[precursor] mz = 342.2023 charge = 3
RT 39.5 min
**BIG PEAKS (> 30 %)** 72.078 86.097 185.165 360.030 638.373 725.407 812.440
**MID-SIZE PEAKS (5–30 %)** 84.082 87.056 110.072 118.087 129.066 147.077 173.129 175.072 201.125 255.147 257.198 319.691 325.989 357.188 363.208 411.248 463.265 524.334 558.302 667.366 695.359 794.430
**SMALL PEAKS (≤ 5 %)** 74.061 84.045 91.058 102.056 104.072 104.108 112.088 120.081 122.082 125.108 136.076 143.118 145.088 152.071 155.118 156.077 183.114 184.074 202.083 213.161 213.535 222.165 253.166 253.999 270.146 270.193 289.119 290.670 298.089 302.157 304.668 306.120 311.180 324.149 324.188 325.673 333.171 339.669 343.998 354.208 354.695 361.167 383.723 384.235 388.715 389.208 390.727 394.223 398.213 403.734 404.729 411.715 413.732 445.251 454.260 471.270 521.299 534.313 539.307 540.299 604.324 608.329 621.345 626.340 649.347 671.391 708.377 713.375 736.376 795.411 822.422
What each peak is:
ion	m/z
y1+ +V	118.087
y2+ +H	255.147
y3+ +R	411.248
y4+ +L	524.334
y5+ +N	638.373
y5++	319.691
y6+ +S	725.407
y6++	363.208
y7+ +S	812.440
y8++ +L	463.265
b2+ +VL	213.161
b8++	454.260
y3-NH3+	394.223
y5-NH3+	621.345
y5-NH3++	311.180
y6-NH3+	708.377
y6-NH3++	354.695
y7-H2O+	794.430
y7-NH3+	795.411
y7-NH3++	398.213
b8-H2O++	445.251
a2+	185.165
int(SS-CO)	147.077
int(LS-CO)	173.129
int(SS)	175.072
int(LS-H2O)	183.114
int(SN-H2O)	184.074
int(LS)	201.125
int(SN)	202.083
int(LR)	270.193
int(NLR)	384.235
int(SNLR)	471.270
int(NLRH)	521.299
L/I immonium	86.097
N immonium	87.056
H immonium	110.072
R-NH3 immonium	112.088
Putative IDs:
#1 VLSSNLRHV, probability 0.99
PTMs: none
Formula: C44H77N15O13
Monoisotopic mass: 1023.5825 Da
Matched intensity: 60%
Backbone bonds with an ion: 8 of 8
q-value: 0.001
Source protein: Anaphase-promoting complex subunit 4 (ANAPC4, Q9UJX5)
Protein positions: 733-741
Taxon: Homo sapiens
Measured neutral mass: 1023.585 Da
Order not shown by the fragments: none

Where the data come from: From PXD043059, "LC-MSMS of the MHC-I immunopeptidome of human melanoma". The origin of the sample is Homo sapiens. Sample details: extract: MHC class I immunoprecipitated peptides. No enzymatic digestion preceded the measurement of these peptides. Data acquired on orbitrap.